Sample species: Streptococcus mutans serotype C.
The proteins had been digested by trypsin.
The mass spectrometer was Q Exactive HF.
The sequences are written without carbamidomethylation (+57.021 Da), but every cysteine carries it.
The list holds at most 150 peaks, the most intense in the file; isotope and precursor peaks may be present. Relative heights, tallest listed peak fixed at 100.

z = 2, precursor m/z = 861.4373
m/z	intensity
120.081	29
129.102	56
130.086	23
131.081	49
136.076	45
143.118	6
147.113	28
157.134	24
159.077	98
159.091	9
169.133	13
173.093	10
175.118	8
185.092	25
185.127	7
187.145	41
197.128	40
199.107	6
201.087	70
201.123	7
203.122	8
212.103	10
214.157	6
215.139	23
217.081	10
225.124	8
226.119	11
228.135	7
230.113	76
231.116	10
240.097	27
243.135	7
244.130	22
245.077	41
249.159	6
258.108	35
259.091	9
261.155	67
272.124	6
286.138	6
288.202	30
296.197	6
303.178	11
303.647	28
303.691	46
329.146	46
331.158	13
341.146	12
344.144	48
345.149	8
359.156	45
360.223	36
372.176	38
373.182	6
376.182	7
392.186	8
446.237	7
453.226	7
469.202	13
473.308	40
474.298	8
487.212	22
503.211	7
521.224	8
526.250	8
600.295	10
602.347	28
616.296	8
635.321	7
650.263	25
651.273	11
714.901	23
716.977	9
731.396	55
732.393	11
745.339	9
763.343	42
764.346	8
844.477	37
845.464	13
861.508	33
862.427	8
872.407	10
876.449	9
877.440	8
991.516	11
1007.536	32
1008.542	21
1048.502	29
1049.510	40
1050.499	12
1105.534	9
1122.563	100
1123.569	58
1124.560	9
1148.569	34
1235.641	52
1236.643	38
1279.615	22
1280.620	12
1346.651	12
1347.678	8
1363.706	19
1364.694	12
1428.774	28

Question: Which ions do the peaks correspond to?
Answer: 147.113 (y1) | 261.155 (y2) | 360.223 (y3) | 473.308 (y4) | 602.347 (y5) | 731.396 (y6) | 844.477 (y7) | 1007.536 (y8) | 1122.563 (y9) | 1235.641 (y10) | 1363.706 (y11) | 159.077 (b2) | 230.113 (b3) | 359.156 (b4) | 487.212 (b5) | 600.295 (b6) | 129.102 (y1-H2O) | 130.086 (y1-NH3) | 244.130 (y2-NH3) | 1105.534 (y9-NH3) | 212.103 (b3-H2O) | 341.146 (b4-H2O) | 469.202 (b5-H2O) | 131.081 (a2) | 331.158 (a4) | 173.093 (internal AE-CO) | 201.087 (internal AE) | 215.139 (internal IE-CO) | 225.124 (internal IE-H2O) | 240.097 (internal EQ-H2O) | 243.135 (internal IE) | 258.108 (internal EQ) | 259.091 (internal EE) | 272.124 (internal AAE) | 329.146 (internal AEQ) | 372.176 (internal IEE) | 521.224 (internal DYIE) | 136.076 (Y immonium) | 231.116 (b3 M+1) | 373.182 (internal IEE M+1) | 732.393 (y6 M+1) | 1008.542 (y8 M+1) | 1123.569 (y9 M+1) | 1236.643 (y10 M+1)

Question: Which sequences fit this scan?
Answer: SAAEQIDYIEELVNK [secure]

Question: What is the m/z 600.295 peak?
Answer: m/z: 600.295 | Ion: b6 | Description: the first 6 residues (SAAEQI), charge 1+

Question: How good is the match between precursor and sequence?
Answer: The calculated m/z comes out at 861.4332, for an error of +4.7 ppm.